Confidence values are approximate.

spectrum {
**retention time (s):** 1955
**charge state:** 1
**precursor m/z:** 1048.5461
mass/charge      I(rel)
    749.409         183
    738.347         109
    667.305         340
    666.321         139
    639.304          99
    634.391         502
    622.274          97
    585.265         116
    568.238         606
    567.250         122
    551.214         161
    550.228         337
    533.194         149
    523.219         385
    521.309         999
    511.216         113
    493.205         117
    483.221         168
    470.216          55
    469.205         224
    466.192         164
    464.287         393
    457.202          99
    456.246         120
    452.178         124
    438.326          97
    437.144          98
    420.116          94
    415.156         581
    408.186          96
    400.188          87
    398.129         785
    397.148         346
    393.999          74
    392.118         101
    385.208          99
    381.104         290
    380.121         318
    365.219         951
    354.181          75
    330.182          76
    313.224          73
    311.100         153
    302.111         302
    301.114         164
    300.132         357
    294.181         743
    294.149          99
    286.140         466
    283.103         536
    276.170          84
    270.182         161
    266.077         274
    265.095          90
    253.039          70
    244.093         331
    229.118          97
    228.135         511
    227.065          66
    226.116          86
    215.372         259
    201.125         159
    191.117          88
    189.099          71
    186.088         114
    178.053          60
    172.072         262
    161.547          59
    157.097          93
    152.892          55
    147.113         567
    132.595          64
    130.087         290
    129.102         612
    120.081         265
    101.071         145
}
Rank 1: NGQDLGVAFK
Confidence in the match: 99%
Mods: none; Calculated monoisotopic mass: 1047.5349 Da; Explained intensity: 57%; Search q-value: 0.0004; Protein: Heterogeneous nuclear ribonucleoprotein U (Hnrnpu, Q8VEK3); Residues: 400-409; Organism: Mus musculus; Order taken from the database: N1-G2
Identified fragments: [(101.071, "Q immonium"), (120.081, "F immonium"), (129.102, "y1-18"), (147.113, "y1"), (157.097, "int(GV)"), (172.072, "b2"), (186.088, "int(GQ)"), (201.125, "int(DL-28)"), (228.135, "int(GVA)"), (229.118, "int(DL)"), (244.093, "int(QD)"), (270.182, "int(LGV)"), (276.170, "y2-18"), (286.140, "int(DLG)"), (294.181, "y2"), (300.132, "b3"), (301.114, "int(GQD)"), (365.219, "y3"), (385.208, "int(DLGV)"), (415.156, "b4"), (464.287, "y4"), (511.216, "b5-17"), (521.309, "y5"), (567.250, "b6-18"), (568.238, "b6-17"), (585.265, "b6"), (634.391, "y6"), (666.321, "b7-18"), (667.305, "b7-17"), (738.347, "b8-17")]

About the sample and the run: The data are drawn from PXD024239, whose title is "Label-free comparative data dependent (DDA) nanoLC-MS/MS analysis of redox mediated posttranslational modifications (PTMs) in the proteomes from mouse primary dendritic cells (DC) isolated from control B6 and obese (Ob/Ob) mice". The sample is from Mus musculus. The study asks whether obesity and type 2 diabetes-like metabolic conditions increase glycation, glycoxidation and carbonylation of proteins in antigen presenting cells. Dendritic cells were isolated from leptin-deficient Ob/Ob mice and age-matched C57BL/6 controls in biological triplicates, and label-free bottom-up proteomics mapped redox-mediated post-translational modifications. The enzyme used for digestion was trypsin. These spectra were measured on Q Exactive HF.